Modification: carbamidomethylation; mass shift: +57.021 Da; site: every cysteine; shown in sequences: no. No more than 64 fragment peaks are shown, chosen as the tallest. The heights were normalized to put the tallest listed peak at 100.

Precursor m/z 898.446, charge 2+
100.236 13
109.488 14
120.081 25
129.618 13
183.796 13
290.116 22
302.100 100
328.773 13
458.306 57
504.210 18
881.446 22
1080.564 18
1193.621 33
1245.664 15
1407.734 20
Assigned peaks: y10 = 1193.621, y12 +DV = 1407.734, b3 +TGM = 290.116, b5 +VD = 504.210
Potential peptides:
#1 TGMVDVLNSDYIELAR (90%)
Modified residues: none
Elemental formula: C77H126N20O27S
Monoisotopic mass: 1794.8822 Da
Cleavages seen: 4 of 15

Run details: The sample: organism: Liquorilactobacillus hordei; strain: TMW 1.1822; material: whole culture cells; treatment: none (single culture); time: 10 hour; medium: water kefir medium. Proteins were proteolysed with trypsin. Spectra were recorded on Q Exactive HF using HCD fragmentation.